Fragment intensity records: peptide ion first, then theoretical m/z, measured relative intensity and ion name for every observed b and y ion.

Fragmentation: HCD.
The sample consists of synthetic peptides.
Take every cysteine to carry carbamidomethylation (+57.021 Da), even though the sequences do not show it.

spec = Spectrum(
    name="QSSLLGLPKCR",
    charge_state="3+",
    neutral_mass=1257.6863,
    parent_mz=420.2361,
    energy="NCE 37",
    peaks={175.119: (34, "y1"), 216.098: (11, "b2"), 280.652: (46, "y4 2+"), 335.150: (17, "y2"), 337.194: (5, "y5 2+"), 365.705: (7, "y6 2+"), 422.247: (11, "y7 2+"), 463.245: (26, "y3"), 560.297: (100, "y4"), 586.320: (19, "b6"), 673.381: (6, "y5"), 730.403: (38, "y6"), 843.487: (13, "y7")}
)

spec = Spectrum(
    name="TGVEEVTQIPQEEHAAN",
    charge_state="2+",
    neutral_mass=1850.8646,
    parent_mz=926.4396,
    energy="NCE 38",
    peaks={133.061: (6, "y1"), 159.076: (35, "b2"), 204.098: (1, "y2"), 258.145: (53, "b3"), 275.135: (3, "y3"), 387.187: (42, "b4"), 412.194: (69, "y4"), 516.230: (52, "b5"), 541.237: (18, "y5"), 615.298: (20, "b6"), 670.279: (15, "y6"), 716.346: (7, "b7"), 798.338: (4, "y7"), 844.405: (5, "b8"), 895.390: (100, "y8"), 1008.474: (14, "y9"), 1237.581: (9, "y11"), 1336.649: (2, "y12")}
)

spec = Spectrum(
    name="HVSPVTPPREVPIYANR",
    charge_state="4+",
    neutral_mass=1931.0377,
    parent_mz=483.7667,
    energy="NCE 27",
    peaks={175.119: (3, "y1"), 211.113: (1, "b4 2+"), 237.135: (13, "b2"), 260.648: (1, "b5 2+"), 262.135: (8, "y4 2+"), 289.162: (6, "y2"), 311.171: (7, "b6 2+"), 324.167: (7, "b3"), 360.199: (25, "y3"), 367.203: (6, "y6 2+"), 400.556: (2, "b11 3+"), 421.219: (4, "b4"), 432.907: (2, "b12 3+"), 437.910: (3, "y11 3+"), 520.288: (15, "b5"), 523.262: (69, "y4"), 550.796: (9, "b10 2+"), 559.309: (1, "y9 2+"), 600.330: (100, "b11 2+"), 607.836: (6, "y10 2+"), 621.336: (3, "b6"), 636.346: (7, "y5"), 648.857: (4, "b12 2+"), 656.362: (33, "y11 2+"), 705.399: (19, "b13 2+"), 706.886: (12, "y12 2+"), 733.399: (3, "y6"), 786.930: (1, "b14 2+")}
)

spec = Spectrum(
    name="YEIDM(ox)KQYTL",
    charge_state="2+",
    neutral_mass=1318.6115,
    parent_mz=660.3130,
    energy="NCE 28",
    peaks={132.102: (8, "y1"), 233.150: (34, "y2"), 293.113: (100, "b2"), 396.213: (3, "y3"), 406.197: (7, "b3"), 457.718: (2, "y7 2+"), 462.710: (4, "b7 2+"), 514.260: (7, "y8 2+"), 521.224: (3, "b4"), 524.271: (2, "y4"), 544.242: (4, "b8 2+"), 594.766: (6, "b9 2+"), 652.366: (10, "y5"), 796.355: (8, "b6"), 799.402: (12, "y6"), 914.429: (31, "y7"), 924.413: (19, "b7"), 1027.513: (33, "y8"), 1087.476: (16, "b8"), 1156.555: (5, "y9"), 1188.524: (3, "b9")}
)

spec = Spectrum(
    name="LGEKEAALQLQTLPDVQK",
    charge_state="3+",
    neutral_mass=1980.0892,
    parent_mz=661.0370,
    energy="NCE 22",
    peaks={147.113: (11, "y1"), 171.113: (3, "b2"), 275.171: (7, "y2"), 293.663: (5, "y5 2+"), 374.240: (5, "y3"), 406.729: (8, "b8 2+"), 464.759: (16, "y8 2+"), 470.759: (75, "b9 2+"), 521.301: (16, "y9 2+"), 527.301: (36, "b10 2+"), 557.293: (4, "b5"), 585.330: (13, "y10 2+"), 586.320: (100, "y5"), 591.330: (31, "b11 2+"), 628.330: (8, "b6"), 641.854: (35, "b12 2+"), 698.396: (18, "b13 2+"), 699.404: (50, "y6"), 800.451: (91, "y7"), 812.451: (30, "b8"), 928.510: (44, "y8"), 940.510: (52, "b9"), 1041.594: (21, "y9"), 1053.594: (16, "b10")}
)

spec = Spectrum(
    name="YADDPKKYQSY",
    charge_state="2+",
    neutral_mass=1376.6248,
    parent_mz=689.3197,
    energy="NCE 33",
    peaks={182.081: (48, "y1"), 235.108: (94, "b2"), 269.113: (51, "y2"), 350.135: (44, "b3"), 397.172: (6, "y3"), 408.716: (1, "y6 2+"), 457.243: (84, "y7 2+"), 465.162: (46, "b4"), 491.237: (4, "b8 2+"), 514.756: (9, "y8 2+"), 555.267: (8, "b9 2+"), 560.235: (3, "y4"), 562.214: (3, "b5"), 572.269: (20, "y9 2+"), 598.783: (14, "b10 2+"), 607.788: (62, "y10 2+"), 688.330: (30, "y5"), 690.309: (4, "b6"), 816.425: (12, "y6"), 818.404: (17, "b7"), 913.478: (100, "y7"), 981.468: (12, "b8"), 1028.505: (7, "y8"), 1109.526: (11, "b9"), 1143.532: (15, "y9"), 1196.558: (2, "b10"), 1214.569: (7, "y10")}
)

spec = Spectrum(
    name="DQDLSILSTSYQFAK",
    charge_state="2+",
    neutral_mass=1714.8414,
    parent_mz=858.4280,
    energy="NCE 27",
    peaks={147.113: (5, "y1"), 218.150: (7, "y2"), 244.093: (32, "b2"), 359.120: (81, "b3"), 365.218: (11, "y3"), 472.204: (19, "b4"), 493.277: (9, "y4"), 559.236: (18, "b5"), 656.340: (10, "y5"), 672.320: (8, "b6"), 743.372: (15, "y6"), 785.404: (6, "b7"), 844.420: (23, "y7"), 872.436: (3, "b8"), 931.452: (80, "y8"), 1044.536: (100, "y9"), 1157.620: (37, "y10"), 1244.652: (71, "y11"), 1357.736: (15, "y12"), 1472.763: (18, "y13")}
)

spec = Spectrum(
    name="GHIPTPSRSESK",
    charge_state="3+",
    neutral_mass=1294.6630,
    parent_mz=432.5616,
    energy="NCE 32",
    peaks={147.113: (4, "y1"), 195.088: (100, "b2"), 234.145: (11, "y2"), 308.172: (25, "b3"), 347.180: (1, "y6 2+"), 363.187: (1, "y3"), 395.706: (21, "y7 2+"), 405.224: (1, "b4"), 446.230: (7, "y8 2+"), 450.219: (1, "y4"), 494.757: (28, "y9 2+"), 506.272: (1, "b5"), 531.770: (1, "b10 2+"), 551.299: (6, "y10 2+"), 575.286: (1, "b11 2+"), 606.321: (1, "y5"), 693.353: (3, "y6"), 790.405: (56, "y7"), 891.453: (11, "y8"), 988.506: (3, "y9")}
)

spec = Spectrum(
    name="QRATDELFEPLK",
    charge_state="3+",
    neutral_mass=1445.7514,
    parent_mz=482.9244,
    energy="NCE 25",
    peaks={147.113: (14, "y1"), 229.130: (1, "b4 2+"), 260.197: (4, "y2"), 285.167: (2, "b2"), 286.643: (5, "b5 2+"), 317.184: (11, "y5 2+"), 351.164: (17, "b6 2+"), 356.204: (1, "b3"), 357.250: (48, "y3"), 373.726: (8, "y6 2+"), 407.706: (9, "b7 2+"), 457.252: (5, "b4"), 481.241: (1, "b8 2+"), 486.292: (22, "y4"), 572.279: (23, "b5"), 594.288: (1, "b10 2+"), 633.361: (100, "y5"), 659.854: (2, "y11 2+"), 701.321: (86, "b6"), 746.445: (22, "y6"), 814.405: (26, "b7"), 875.487: (5, "y7"), 961.474: (2, "b8"), 1090.516: (1, "b9")}
)